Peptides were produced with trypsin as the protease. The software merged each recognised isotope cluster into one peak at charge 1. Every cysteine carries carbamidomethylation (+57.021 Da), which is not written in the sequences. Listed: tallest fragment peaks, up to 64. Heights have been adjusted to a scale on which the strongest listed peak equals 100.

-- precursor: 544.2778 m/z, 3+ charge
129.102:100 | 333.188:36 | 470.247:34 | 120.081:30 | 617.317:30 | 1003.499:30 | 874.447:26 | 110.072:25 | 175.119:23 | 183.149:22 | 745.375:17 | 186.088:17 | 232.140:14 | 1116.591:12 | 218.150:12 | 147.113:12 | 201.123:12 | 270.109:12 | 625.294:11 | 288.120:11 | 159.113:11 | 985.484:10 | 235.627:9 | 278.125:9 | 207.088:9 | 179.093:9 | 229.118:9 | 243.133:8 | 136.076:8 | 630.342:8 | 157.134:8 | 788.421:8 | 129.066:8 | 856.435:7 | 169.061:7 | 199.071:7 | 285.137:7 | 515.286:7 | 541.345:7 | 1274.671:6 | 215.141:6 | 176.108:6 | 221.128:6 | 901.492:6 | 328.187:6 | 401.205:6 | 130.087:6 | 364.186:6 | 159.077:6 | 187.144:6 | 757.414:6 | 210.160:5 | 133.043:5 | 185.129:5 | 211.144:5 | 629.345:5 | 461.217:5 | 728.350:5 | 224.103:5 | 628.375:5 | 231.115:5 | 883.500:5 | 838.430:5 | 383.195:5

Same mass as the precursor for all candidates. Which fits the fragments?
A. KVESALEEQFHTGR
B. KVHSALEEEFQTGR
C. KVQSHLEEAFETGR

The answer is KVESALEEQFHTGR, option A.

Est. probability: 99%
Marked peaks:
175.119 y(1)
232.140 y(2)
333.188 y(3)
470.247 y(4)
235.627 y(4)^2
617.317 y(5)
745.375 y(6)
515.286 b(5)
757.414 b(7)
728.350 y(6)-NH3
364.186 y(6)-H2O^2
210.160 b(2)-H2O
211.144 b(2)-NH3
270.109 internal ESA-H2O
288.120 internal ESA
401.205 internal ESAL
110.072 imm. H
120.081 imm. F